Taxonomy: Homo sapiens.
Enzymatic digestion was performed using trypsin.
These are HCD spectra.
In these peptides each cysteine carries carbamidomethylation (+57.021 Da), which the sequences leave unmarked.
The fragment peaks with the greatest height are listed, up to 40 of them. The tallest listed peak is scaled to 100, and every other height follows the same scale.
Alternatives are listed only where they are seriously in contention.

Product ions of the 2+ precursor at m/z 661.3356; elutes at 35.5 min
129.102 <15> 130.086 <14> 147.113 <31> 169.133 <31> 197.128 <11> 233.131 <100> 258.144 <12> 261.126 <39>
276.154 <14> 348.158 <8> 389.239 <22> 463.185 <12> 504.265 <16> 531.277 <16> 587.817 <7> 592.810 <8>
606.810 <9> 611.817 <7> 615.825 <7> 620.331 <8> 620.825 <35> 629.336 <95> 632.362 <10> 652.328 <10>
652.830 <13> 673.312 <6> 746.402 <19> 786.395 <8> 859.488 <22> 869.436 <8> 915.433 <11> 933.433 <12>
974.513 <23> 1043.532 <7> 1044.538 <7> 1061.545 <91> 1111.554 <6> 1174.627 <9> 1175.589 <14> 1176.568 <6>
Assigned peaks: [(147.11, "y1"), (276.15, "y2"), (389.24, "y3"), (504.27, "y4"), (632.36, "y5"), (746.40, "y6"), (859.49, "y7"), (974.51, "y8"), (1061.55, "y9"), (531.28, "y9^2"), (1174.63, "y10"), (587.82, "y10^2"), (261.13, "b2"), (348.16, "b3"), (463.19, "b4"), (933.43, "b8"), (129.10, "y1-H2O"), (130.09, "y1-NH3"), (258.14, "y2-H2O"), (1043.53, "y9-H2O"), (197.13, "b2-CH4SO"), (869.44, "b8-CH4SO"), (1111.55, "b10-CH4SO"), (233.13, "a2"), (629.34, "prec-CH4SO^2"), (652.33, "prec-H2O^2"), (652.83, "prec-H2O^2 13C"), (1044.54, "y9-H2O 13C")]
Proposed sequence: M[Oxidation]LSDLNKDLEK
Conf.: firm
Mods: oxidation on M1
Chemical formula: C55H96N14O21S
Precursor mass error: -2.2 ppm
Intensity explained: 81%
Source protein: Synaptonemal complex central element protein 3 (SYCE3, A1L190)
Protein positions: 17-27
Organism: Homo sapiens
Order taken from the database: none